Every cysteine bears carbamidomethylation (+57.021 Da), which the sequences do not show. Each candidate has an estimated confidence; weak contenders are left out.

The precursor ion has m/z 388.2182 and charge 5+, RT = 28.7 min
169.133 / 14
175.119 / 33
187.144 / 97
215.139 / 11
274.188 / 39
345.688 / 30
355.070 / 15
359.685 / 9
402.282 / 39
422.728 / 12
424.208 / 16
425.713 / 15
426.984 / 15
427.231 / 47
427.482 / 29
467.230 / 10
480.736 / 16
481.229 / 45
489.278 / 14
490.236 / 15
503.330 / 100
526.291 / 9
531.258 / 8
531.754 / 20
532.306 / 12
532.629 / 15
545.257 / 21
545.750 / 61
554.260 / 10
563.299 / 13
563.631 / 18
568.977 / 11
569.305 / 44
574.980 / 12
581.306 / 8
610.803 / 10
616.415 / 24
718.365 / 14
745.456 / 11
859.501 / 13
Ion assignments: 175.119 [y1], 187.144 [a2], 215.139 [b2], 274.188 [y2], 402.282 [y3], 489.278 [y12³⁺], 503.330 [y4], 563.299 [y9²⁺], 574.980 [y14³⁺], 616.415 [y5], 745.456 [y6], 859.501 [y7]
Peptide call: TLQELRAHENEITKVR
Match confidence: high
Modified residues: none
Formula: C82H141N27O27
Calculated monoisotopic mass: 1936.0490 Da
Mass error: +2.9 ppm
Species: Homo sapiens
Precursor neutral mass: 1936.055 Da

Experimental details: This one is from Homo sapiens. Conditioned medium fractionated with 30 kDa and 3 kDa spin filters; cell lysate short SDS-PAGE and in-gel digestion; nanoUPLC C18 reversed phase coupled to a Q Exactive Plus, positive mode, top-12 HCD, label-free. Sample details: strain: primary adipose-derived stem cells; medium: StemPro E8 serum- and albumin-free medium; time: 24 h preconditioning; method: nanoUPLC C18 reversed phase, Q Exactive Plus, positive mode, label-free. Peptides were generated by digestion with trypsin. MS2 fragmentation method: HCD.